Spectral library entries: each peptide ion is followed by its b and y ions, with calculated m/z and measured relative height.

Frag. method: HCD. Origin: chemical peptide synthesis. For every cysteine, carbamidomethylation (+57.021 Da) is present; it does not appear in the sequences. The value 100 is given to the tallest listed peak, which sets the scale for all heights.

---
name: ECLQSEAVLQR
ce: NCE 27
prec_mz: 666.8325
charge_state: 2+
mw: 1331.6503
mz: [175.119,290.081,303.178,403.165,416.262,465.754,515.330,522.296,531.223,586.367,602.311,618.255,715.410,747.298,802.442,818.335,917.403,930.500,1030.487,1043.584,1203.615]
intensity: [11,44,19,13,44,4,21,4,5,38,3,2,29,1,100,2,2,51,1,35,1]
ion: ["y1","b2","y2","b3","y3","y8++","y4","y9++","b4","y5","y10++","b5","y6","b6","y7","b7","b8","y8","b9","y9","y10"]

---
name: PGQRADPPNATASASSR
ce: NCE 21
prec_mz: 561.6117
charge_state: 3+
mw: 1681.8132
mz: [313.156,340.172,349.183,361.683,375.691,410.209,420.220,467.230,481.239,502.749,507.252,529.765,553.273,578.289,588.791,625.305,632.307,679.337,722.358,750.374,793.388,864.417,1004.491,1058.522]
intensity: [26,7,7,6,4,10,7,28,7,44,37,100,35,31,22,55,6,24,5,10,4,11,5,6]
ion: ["b6++","y7++","y3","b7++","y8++","b8++","y4","b9++","y10++","b10++","y5","y11++","b11++","y6","b12++","b6","b13++","y7","b7","y8","y16++","y9","b10","y11"]

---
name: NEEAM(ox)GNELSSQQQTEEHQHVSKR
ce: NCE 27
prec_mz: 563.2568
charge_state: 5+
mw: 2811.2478
mz: [175.119,244.093,373.135,390.246,417.546,444.173,502.918,510.770,545.605,574.615,575.292,591.208,603.626,625.815,641.321,689.845,753.874,762.272,817.903,861.419,891.315,904.935]
intensity: [6,25,12,4,6,11,7,7,15,28,27,11,100,54,32,35,44,7,18,17,29,20]
ion: ["y1","b2","b3","y3","y10+++","b4","y12+++","y8++","y13+++","y14+++","y9++","b5","y15+++","y10++","y16+++","y11++","y12++","b7","y13++","y14++","b8","y15++"]

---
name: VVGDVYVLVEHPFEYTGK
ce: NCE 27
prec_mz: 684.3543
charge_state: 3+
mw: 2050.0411
mz: [147.113,199.144,204.134,256.166,371.193,603.793,660.335,709.869,791.401,792.409,840.935,841.409,898.449,926.959,976.494,978.468,1107.510,1206.579,1319.663]
intensity: [13,39,5,5,12,6,14,8,24,14,20,18,9,100,22,9,13,14,8]
ion: ["y1","b2","y2","b3","b4","y10++","y11++","y12++","y13++","b14++","y14++","y7","y15++","y16++","y17++","y8","y9","y10","y11"]

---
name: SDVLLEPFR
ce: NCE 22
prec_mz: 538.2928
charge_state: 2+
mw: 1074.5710
mz: [175.119,203.066,302.135,322.187,331.187,387.729,415.219,419.240,437.263,494.777,528.303,548.283,657.345,661.367,754.398,774.451,873.519,901.467,988.546]
intensity: [2,14,81,1,1,5,47,42,21,1,26,76,11,100,1,62,10,1,1]
ion: ["y1","b2","b3","y2","y5++","y6++","b4","y3","y7++","y8++","b5","y4","b6","y5","b7","y6","y7","b8","y8"]

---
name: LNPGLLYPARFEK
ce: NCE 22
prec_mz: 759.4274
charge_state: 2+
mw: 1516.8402
mz: [147.113,228.134,382.208,495.293,608.377,645.864,686.375,702.885,747.415,771.440,910.478,1023.562,1136.646,1193.668,1290.720,1371.742]
intensity: [2,8,3,6,7,100,1,5,20,6,15,10,1,1,7,2]
ion: ["y1","b2","b4","b5","b6","y11++","b12++","y12++","y6","b7","y7","y8","y9","y10","y11","b12"]

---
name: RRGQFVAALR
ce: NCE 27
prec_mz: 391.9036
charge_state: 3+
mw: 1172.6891
mz: [157.108,175.119,215.642,249.648,288.203,323.183,359.240,370.231,372.717,408.235,430.277,443.754,500.296,509.301,529.346,676.414,861.494,886.501]
intensity: [4,50,4,8,6,7,23,5,14,24,100,90,42,29,30,12,6,8]
ion: ["b2++","y1","y4++","b4++","y2","b5++","y3","b3","b6++","b7++","y4","b8++","b9++","y9++","y5","y6","y8","b8"]

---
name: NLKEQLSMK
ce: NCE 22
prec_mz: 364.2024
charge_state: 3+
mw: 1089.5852
mz: [147.113,183.096,228.134,278.153,365.185,432.236,472.747,478.269,485.272,488.778,606.328,613.330,735.371]
intensity: [33,8,4,18,100,76,5,28,34,41,3,13,14]
ion: ["y1","y3++","b2","y2","y3","y7++","b8++","y4","b4","y8++","y5","b5","y6"]

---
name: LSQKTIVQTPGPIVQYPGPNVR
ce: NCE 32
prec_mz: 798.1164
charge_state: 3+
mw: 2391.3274
mz: [175.119,201.123,320.182,542.305,558.325,620.346,639.357,671.409,697.383,770.477,802.421,930.479,999.583,1029.548,1393.759]
intensity: [15,15,15,11,7,8,100,10,16,9,29,36,10,20,7]
ion: ["y1","b2","y6++","y5","b5","y11++","y6","b6","y13++","b7","y7","y8","b9","y9","y13"]

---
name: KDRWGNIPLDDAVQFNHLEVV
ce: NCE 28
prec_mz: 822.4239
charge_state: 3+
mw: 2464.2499
mz: [118.086,217.155,244.129,379.191,435.733,484.259,540.801,596.340,598.315,655.828,691.347,710.383,740.881,757.374,798.407,804.910,857.452,870.458,878.444,935.466,940.481,967.511,985.510,1003.995,1060.537,1080.595,1111.571,1125.059,1155.616,1174.593,1195.622,1385.670]
intensity: [30,51,9,8,69,43,36,13,53,51,86,15,67,20,36,55,24,100,13,27,8,16,37,21,28,7,9,76,9,29,8,9]
ion: ["y1","y2","b2","b6++","b7++","b8++","b9++","y5","b10++","b11++","b12++","y6","b13++","b6","y14++","b14++","y7","b7","b15++","b16++","y17++","b8","y8","b17++","b18++","b9","y19++","b19++","y10","b20++","b10","y12"]

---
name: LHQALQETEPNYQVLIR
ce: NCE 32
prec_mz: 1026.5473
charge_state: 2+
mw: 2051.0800
mz: [175.119,251.150,288.203,379.209,401.287,450.246,500.355,563.330,628.414,691.389,791.477,820.431,921.479,970.005,1002.573,1050.521,1131.616,1232.663,1361.706,1489.765,1552.739,1602.849,1673.886,1801.944]
intensity: [16,100,6,66,9,43,5,27,6,12,6,11,4,21,96,11,25,45,50,59,4,42,54,26]
ion: ["y1","b2","y2","b3","y3","b4","y4","b5","y5","b6","y6","b7","b8","y16++","y8","b9","y9","y10","y11","y12","b13","y13","y14","y15"]

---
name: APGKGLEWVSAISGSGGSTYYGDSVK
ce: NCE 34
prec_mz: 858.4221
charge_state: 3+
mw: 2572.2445
mz: [147.113,169.097,226.119,333.213,420.224,505.262,653.362,668.325,831.388,839.441,932.436,938.509,1025.542,1076.490,1096.579,1133.511,1220.543,1277.564,1364.596]
intensity: [62,32,38,40,41,69,48,100,63,58,55,37,32,41,51,57,33,58,90]
ion: ["y1","b2","b3","y3","b8++","y5","b7","y6","y7","b8","y8","b9","b10","y10","b11","y11","y12","y13","y14"]

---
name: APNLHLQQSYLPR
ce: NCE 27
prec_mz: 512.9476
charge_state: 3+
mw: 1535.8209
mz: [169.097,272.172,385.256,387.716,548.319,571.309,627.851,635.351,646.367,684.873,733.399,763.410,774.426,891.468,1004.552]
intensity: [30,51,45,25,71,30,29,88,19,100,71,78,19,17,20]
ion: ["b2","y2","y3","b7++","y4","y9++","y10++","y5","b6","y11++","y12++","y6","b7","y7","y8"]

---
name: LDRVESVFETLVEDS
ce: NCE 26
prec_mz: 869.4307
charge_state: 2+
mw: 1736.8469
mz: [106.050,221.077,229.118,350.119,385.219,449.188,473.753,484.288,538.275,562.272,588.798,613.330,645.340,663.320,694.875,700.362,759.396,792.362,799.431,816.909,939.431,946.499,1075.542,1176.589,1289.674,1388.742,1517.785]
intensity: [15,23,35,44,4,36,4,5,20,17,100,22,60,17,37,9,14,8,69,8,11,37,56,57,94,70,8]
ion: ["y1","y2","b2","y3","b3","y4","b8++","b4","b9++","y5","b10++","b5","b11++","y6","b12++","b6","b13++","y7","b7","b14++","y8","b8","b9","b10","b11","b12","b13"]